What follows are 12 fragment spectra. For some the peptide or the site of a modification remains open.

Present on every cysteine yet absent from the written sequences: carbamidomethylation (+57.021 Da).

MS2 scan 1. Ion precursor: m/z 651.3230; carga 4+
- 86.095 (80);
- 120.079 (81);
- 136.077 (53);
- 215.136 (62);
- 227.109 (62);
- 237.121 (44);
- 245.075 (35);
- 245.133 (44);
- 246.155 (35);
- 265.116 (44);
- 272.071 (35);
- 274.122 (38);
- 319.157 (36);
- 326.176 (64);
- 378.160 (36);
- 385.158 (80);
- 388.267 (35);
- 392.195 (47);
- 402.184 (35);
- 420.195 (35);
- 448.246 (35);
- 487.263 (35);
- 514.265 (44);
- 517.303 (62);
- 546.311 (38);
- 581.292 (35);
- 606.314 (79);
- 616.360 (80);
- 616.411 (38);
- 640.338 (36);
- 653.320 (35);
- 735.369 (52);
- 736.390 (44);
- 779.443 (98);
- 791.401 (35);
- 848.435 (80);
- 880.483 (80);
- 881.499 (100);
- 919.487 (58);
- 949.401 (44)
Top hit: GNFTLPEVAECFDEITYVELQK
Est. probability: 60%
Other possibilities: something else, 40%
Precursor neutral mass: 2601.263 Da
Annotated peaks: 779.443 y6 | 120.079 imm. F | 86.095 imm. L/I | 616.360 y5 | 880.483 y7 | 326.176 internal PEV | 517.303 y4 | 136.077 imm. Y | 392.195 a4 | 388.267 y3 | 402.184 b4-H2O | 420.195 b4

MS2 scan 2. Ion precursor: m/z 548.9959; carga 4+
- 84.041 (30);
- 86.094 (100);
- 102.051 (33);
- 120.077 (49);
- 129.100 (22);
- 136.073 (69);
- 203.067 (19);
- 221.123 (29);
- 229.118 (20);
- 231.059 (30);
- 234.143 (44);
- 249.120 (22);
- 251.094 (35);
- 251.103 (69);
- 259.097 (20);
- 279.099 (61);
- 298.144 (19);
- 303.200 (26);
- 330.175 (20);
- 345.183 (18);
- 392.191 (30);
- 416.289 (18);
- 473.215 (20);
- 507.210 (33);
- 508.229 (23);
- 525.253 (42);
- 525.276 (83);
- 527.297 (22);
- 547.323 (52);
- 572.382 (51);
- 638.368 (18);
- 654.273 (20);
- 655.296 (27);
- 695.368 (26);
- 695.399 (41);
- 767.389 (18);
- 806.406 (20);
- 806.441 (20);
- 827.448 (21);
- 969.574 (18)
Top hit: DYLDFLDDEEDQGIYQSK
Est. probability: 90%
Error: +5.1 ppm; From protein: DNA replication licensing factor MCM3 (MCM3, P25205); Precursor neutral mass: 2191.954 Da
Annotated peaks: 86.094 imm. L/I | 525.276 y4 | 251.103 a2 | 279.099 b2 | 234.143 y2 | 525.253 y9-H2O^2 | 507.210 b4 | 695.368 y6 | 129.100 y1-H2O | 654.273 b5 | 806.406 y7-NH3 | 345.183 y3-NH3

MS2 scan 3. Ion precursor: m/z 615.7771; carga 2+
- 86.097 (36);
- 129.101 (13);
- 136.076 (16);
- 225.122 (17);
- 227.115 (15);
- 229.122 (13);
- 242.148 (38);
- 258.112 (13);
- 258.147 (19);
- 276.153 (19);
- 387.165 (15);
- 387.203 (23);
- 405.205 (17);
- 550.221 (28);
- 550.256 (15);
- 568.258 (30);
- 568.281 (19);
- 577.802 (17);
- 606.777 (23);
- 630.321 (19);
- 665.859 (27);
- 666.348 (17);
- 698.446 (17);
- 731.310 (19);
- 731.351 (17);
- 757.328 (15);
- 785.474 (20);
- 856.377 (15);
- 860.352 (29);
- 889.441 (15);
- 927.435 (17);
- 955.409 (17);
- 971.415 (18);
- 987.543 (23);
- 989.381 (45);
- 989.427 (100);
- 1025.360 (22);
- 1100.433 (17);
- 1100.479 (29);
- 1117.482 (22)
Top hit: LQEEYYEEK
Est. probability: 99%
Error: -4.5 ppm; From protein: B-cell CLL/lymphoma 9-like protein (BCL9L, Q86UU0); Precursor neutral mass: 1229.540 Da
Annotated peaks: 989.427 y7 | 242.148 b2 | 86.097 imm. L/I | 568.258 y4 | 860.352 y6 | 606.777 p-H2O^2 | 1117.482 y8 | 258.147 y2-H2O | 276.153 y2 | 971.415 y7-H2O | 955.409 b7 | 225.122 b2-NH3 | 405.205 y3 | 1100.433 y8-NH3 | 136.076 imm. Y | 550.256 y4-H2O | 129.101 y1-H2O

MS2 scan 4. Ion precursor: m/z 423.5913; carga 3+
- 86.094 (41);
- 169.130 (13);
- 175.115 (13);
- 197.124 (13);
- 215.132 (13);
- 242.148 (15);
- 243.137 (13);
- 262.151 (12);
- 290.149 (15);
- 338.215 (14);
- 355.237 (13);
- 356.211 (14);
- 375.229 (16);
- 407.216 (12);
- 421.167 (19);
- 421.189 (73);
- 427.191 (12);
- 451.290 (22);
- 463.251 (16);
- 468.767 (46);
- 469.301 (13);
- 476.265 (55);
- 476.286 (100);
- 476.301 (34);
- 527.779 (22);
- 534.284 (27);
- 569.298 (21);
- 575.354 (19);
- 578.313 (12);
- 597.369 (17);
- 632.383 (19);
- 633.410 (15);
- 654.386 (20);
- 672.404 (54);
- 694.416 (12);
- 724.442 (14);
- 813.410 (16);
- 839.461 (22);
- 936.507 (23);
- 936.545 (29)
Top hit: ELLLQPVTISR
Est. probability: 99%
Error: +1.6 ppm; From protein: Actin-related protein 2/3 complex subunit 4 (ARPC4, P59998); Precursor neutral mass: 1267.752 Da
Annotated peaks: 476.286 y4 | 672.404 y6 | 86.094 imm. L/I | 451.290 b4-H2O | 654.386 y6-H2O | 575.354 y5 | 597.369 b5 | 375.229 y3 | 243.137 b2 | 469.301 b4 | 355.237 internal LLQ | 262.151 y2 | 694.416 b6

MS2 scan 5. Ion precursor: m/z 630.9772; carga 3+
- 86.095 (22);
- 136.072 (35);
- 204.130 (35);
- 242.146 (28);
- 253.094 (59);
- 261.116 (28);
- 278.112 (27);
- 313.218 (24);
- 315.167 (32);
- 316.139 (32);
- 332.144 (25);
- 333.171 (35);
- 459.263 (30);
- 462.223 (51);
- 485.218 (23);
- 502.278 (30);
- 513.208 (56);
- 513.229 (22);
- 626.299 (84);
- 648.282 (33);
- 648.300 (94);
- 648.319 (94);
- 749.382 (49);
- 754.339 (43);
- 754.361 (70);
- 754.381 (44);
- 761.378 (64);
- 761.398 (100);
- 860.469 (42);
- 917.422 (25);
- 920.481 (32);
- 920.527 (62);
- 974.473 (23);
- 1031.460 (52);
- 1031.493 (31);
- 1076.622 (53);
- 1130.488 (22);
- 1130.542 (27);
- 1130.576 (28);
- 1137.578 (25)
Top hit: DHPYIQYNVLWEEGK
Est. probability: 99%
Error: +7.9 ppm; From protein: Symplekin (SYMPK, Q92797); Precursor neutral mass: 1889.910 Da
Annotated peaks: 648.300 y5 | 626.299 b5 | 754.361 b6 | 761.378 y6 | 253.094 b2 | 513.208 b4 | 1031.460 b8 | 462.223 y4 | 333.171 y3 | 315.167 y3-H2O | 316.139 y5-NH3^2 | 278.112 internal YN | 1130.542 b9 | 1137.578 y9 | 917.422 b7 | 485.218 a4 | 86.095 imm. L/I

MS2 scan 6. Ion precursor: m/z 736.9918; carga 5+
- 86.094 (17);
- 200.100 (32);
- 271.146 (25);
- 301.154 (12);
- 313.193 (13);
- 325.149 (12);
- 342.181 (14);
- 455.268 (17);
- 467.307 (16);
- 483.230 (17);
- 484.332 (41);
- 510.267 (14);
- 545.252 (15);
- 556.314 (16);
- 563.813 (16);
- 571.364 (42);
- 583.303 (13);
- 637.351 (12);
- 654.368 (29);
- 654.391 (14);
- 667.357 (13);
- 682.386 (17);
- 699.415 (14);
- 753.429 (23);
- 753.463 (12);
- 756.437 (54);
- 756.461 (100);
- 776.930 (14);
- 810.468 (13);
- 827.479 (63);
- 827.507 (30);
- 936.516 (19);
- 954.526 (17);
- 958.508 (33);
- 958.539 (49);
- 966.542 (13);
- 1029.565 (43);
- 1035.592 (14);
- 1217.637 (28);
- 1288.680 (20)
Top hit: AQAALQAVNSVQSGNLALAASAAAVDAGMAMAGQSPVLR
Est. probability: 90%
Error: +12.3 ppm; From protein: Polypyrimidine tract-binding protein 1 (PTBP1, P26599); Precursor neutral mass: 3679.923 Da
Annotated peaks: 827.479 y8 | 756.437 y7 | 1029.565 y10 | 571.364 y5 | 484.332 y4 | 958.508 y9 | 200.100 b2 | 654.368 b7 | 1217.637 y12 | 271.146 b3 | 753.429 b8 | 1288.680 y13 | 936.516 b10-H2O | 682.386 y6-NH3 | 954.526 b10 | 86.094 imm. L/I | 455.268 b5 | 467.307 y4-NH3 | 699.415 y6 | 342.181 b4 | 810.468 y8-NH3 | 313.193 internal ALQ | 325.149 b4-NH3 | 301.154 internal VNS

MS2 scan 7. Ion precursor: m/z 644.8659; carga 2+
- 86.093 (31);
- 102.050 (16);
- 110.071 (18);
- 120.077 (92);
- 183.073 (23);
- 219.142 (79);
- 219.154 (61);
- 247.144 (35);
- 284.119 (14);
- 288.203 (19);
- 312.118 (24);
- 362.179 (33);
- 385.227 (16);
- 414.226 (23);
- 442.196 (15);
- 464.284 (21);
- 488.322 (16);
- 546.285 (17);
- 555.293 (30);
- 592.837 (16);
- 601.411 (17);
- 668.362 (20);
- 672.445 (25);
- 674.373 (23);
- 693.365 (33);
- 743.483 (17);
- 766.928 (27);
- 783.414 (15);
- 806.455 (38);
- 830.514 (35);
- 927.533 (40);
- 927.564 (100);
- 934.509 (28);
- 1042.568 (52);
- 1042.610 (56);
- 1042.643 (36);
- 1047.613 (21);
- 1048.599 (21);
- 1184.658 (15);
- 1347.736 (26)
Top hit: FVDPSAALDLLK
Est. probability: 90%
Error: +7.6 ppm; From protein: Ubiquitin carboxyl-terminal hydrolase 28 (USP28, Q96RU2); Precursor neutral mass: 1287.717 Da
Annotated peaks: 927.564 y9 | 219.154 a2 | 1042.568 y10 | 830.514 y8 | 247.144 b2 | 362.179 b3 | 672.445 y6 | 464.284 y9^2 | 743.483 y7 | 488.322 y4 | 783.414 b8-H2O

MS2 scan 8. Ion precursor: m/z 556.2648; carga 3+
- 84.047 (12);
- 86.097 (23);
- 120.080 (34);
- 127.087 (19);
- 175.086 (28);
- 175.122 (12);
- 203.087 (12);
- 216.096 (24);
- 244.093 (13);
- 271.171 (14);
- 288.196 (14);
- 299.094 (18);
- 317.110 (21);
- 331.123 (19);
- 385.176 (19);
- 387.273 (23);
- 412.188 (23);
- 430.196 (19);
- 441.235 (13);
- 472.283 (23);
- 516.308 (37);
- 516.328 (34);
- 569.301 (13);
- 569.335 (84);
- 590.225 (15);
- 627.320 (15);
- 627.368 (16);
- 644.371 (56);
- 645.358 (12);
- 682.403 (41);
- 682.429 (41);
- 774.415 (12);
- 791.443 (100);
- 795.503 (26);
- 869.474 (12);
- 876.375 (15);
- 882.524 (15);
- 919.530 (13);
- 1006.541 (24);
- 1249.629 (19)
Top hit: AMSQDGASQFQEVIR
Est. probability: 99%
Error: -3.3 ppm; From protein: UTP--glucose-1-phosphate uridylyltransferase (UGP2, Q16851); Precursor neutral mass: 1665.773 Da
Annotated peaks: 791.443 y6 | 644.371 y5 | 516.308 y4 | 120.080 imm. F | 1006.541 y8 | 387.273 y3 | 86.097 imm. L/I | 1249.629 y11 | 590.225 b6 | 271.171 y2-NH3 | 244.093 internal DGA | 203.087 b2 | 774.415 y6-NH3 | 175.122 y1

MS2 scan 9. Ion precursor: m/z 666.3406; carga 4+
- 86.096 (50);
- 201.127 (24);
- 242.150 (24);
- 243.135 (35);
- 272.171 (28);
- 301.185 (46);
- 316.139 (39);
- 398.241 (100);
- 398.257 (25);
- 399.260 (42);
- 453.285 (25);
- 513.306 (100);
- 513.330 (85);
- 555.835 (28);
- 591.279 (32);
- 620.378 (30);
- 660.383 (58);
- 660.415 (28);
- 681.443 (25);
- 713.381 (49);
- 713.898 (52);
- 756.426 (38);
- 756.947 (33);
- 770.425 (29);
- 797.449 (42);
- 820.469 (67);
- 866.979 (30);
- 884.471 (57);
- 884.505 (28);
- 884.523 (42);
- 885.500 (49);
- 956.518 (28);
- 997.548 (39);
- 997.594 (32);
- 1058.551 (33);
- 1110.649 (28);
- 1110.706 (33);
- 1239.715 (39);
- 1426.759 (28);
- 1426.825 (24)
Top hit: LQDSFCSGQTLWELLSHFPQIR
Est. probability: 90%
Error: +12.1 ppm; From protein: Tether containing UBX domain for GLUT4 (ASPSCR1, Q9BZE9); Precursor neutral mass: 2661.333 Da
Annotated peaks: 513.306 y4 | 660.383 y5 | 884.471 y7 | 86.096 imm. L/I | 713.381 y11^2 | 797.449 y6 | 997.548 y8 | 591.279 b5 | 956.518 y16^2 | 555.835 y9^2 | 1110.649 y9 | 242.150 b2

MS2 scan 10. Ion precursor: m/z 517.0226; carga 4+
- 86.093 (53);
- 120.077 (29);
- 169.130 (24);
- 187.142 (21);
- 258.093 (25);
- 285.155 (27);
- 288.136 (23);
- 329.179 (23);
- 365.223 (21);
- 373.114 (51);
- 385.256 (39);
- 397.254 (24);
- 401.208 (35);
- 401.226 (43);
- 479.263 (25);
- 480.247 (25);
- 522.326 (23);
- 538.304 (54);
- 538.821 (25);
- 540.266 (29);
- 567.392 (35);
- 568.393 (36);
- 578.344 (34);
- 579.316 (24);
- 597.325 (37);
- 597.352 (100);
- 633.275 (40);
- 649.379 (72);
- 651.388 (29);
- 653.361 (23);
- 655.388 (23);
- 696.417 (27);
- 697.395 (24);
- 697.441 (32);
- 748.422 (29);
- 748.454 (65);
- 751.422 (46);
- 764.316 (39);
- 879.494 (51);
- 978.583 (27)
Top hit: MIPCDFLIPVQTQHPIR
Est. probability: 90%
Error: -1.7 ppm; From protein: Glucose-6-phosphate isomerase (GPI, P06744); Precursor neutral mass: 2064.061 Da
Annotated peaks: 538.304 y9^2 | 751.422 y6 | 385.256 y3 | 764.316 b6 | 651.388 y11^2

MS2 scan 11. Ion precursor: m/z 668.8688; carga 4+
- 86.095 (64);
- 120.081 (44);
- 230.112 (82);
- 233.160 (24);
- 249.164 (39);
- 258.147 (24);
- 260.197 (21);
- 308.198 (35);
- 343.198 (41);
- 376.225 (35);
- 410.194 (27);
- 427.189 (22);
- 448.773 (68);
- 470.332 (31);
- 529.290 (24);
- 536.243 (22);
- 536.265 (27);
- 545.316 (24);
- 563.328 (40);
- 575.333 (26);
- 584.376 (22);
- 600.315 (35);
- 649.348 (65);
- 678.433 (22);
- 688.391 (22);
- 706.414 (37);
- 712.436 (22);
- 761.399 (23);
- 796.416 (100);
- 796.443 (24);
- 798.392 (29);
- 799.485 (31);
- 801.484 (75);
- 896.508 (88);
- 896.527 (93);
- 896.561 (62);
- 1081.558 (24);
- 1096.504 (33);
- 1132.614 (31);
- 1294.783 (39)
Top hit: TQLWASEPGTPPLPTSLPSQNPILK
Est. probability: 90%
Error: +9.0 ppm; From protein: Serrate RNA effector molecule homolog (SRRT, Q9BXP5); Precursor neutral mass: 2671.446 Da
Annotated peaks: 896.527 y8 | 230.112 b2 | 86.095 imm. L/I | 343.198 b3 | 308.198 internal PPL | 600.315 b5 | 470.332 y4 | 584.376 y5 | 712.436 y6 | 260.197 y2

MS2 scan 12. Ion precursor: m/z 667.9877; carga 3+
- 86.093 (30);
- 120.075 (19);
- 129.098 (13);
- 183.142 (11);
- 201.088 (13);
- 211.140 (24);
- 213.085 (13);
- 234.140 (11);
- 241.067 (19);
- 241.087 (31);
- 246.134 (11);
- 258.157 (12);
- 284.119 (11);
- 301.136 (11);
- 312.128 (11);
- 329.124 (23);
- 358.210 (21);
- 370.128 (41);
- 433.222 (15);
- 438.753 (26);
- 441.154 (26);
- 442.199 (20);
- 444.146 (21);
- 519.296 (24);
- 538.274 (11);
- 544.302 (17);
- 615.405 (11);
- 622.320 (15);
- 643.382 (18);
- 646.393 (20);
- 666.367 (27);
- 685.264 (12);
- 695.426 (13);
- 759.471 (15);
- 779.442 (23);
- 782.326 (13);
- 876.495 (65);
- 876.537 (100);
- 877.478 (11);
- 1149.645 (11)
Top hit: [-17.0265]-QEEAEDPACIPIFWVSK
Est. probability: 90%
Error: +11.1 ppm; From protein: Serine/threonine-protein kinase PLK1 (PLK1, P53350); Precursor neutral mass: 2000.941 Da
Annotated peaks: 876.495 y7 | 370.128 b3 | 666.367 y5 | 438.753 y7^2 | 441.154 b4 | 519.296 y4 | 779.442 y6 | 358.210 internal PIF | 433.222 internal FWV | 213.085 a2

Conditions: The sample analysed here came from Homo sapiens. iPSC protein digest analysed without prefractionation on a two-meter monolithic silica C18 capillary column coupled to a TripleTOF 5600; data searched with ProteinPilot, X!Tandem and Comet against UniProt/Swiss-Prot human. The sample was digested using trypsin. The spectra were recorded on TripleTOF 5600.